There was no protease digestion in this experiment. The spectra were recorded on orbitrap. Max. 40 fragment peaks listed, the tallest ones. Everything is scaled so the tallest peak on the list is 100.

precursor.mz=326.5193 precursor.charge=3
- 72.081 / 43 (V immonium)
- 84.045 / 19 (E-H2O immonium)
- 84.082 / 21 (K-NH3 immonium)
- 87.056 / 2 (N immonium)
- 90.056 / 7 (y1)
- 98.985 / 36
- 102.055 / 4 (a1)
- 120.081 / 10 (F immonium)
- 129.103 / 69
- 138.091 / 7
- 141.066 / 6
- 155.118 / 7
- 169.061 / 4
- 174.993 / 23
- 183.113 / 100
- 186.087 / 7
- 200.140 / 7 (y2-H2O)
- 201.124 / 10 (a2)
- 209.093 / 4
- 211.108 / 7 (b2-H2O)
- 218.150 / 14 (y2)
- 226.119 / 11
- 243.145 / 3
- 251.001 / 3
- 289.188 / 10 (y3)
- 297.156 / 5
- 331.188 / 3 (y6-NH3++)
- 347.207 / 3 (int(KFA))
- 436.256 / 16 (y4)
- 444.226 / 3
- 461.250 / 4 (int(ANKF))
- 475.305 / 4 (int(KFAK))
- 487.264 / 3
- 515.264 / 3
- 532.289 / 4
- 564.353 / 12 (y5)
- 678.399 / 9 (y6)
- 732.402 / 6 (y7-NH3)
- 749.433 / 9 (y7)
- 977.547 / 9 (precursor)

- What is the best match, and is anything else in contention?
  EVANKFAKA
Match probability: 99%

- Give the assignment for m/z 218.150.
  m/z 218.150 is labelled y2, which refers to the last 2 residues (KA), charge 1+.

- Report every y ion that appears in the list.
  y1, y2, y3, y4, y5, y6 and y7.

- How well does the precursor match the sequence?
  The error is +1.9 ppm, given a calculated m/z of 326.5187.

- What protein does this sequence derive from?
  Nucleolar and coiled-body phosphoprotein 1 (NOLC1, Q14978), residues 29 to 37.